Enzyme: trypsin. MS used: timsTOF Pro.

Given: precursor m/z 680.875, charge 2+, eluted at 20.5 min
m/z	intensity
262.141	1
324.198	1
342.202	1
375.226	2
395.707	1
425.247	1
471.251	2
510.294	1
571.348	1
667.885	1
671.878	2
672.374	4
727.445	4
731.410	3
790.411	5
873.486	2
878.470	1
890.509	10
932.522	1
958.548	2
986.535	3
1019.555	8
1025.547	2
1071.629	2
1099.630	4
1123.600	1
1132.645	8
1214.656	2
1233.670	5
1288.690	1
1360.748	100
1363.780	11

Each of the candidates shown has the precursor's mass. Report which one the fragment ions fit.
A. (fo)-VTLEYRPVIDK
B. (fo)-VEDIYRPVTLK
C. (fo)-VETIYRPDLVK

Candidate A.

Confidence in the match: probable, 85%
Interpreted peaks: y2 = 262.14 | b3-18 = 324.20 | b3 = 342.20 | y3 = 375.23 | b6^2 = 395.71 | b4 = 471.25 | y5 = 571.35 | precursor-18^2 = 671.88 | precursor-17^2 = 672.37 | y6 = 727.45 | b6 = 790.41 | y7-17 = 873.49 | y7 = 890.51 | b8 = 986.54 | y8 = 1019.56 | a9 = 1071.63 | b9 = 1099.63 | y9 = 1132.65 | b10 = 1214.66 | y10 = 1233.67 | precursor = 1360.75